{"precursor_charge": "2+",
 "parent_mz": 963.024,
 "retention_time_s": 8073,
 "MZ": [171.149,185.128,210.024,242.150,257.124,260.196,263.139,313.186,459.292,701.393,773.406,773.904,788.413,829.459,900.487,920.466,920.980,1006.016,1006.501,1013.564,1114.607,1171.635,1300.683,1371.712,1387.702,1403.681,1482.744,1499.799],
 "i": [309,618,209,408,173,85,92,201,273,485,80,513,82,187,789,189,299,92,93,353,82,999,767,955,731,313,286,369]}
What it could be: {"IALQQAEGTLAQNQAQLK": "secure, 99%"}
Modifications: none | Backbone bonds with an ion: 12 of 17 | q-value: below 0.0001 | Organism: Pseudomonas putida | Observed mass: 1924.033 Da | Residues whose order the peaks leave open: I1-A2, L3-Q4, N13-Q14, A15-Q16, L17-K18
Ions assigned:
185.128  b2
242.150  internal LQ
257.124  internal QQ
260.196  y2
313.186  internal ALQ
459.292  y4
701.393  y6
829.459  y7
900.487  y8
1013.564  y9
1114.607  y10
1171.635  y11
1300.683  y12
1371.712  y13
1482.744  y14-NH3
1499.799  y14

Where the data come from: The specimen is from Pseudomonas putida KT2440. Proteins were subjected to digestion with trypsin. The mass spectrometer used for acquisition was LTQ Orbitrap XL.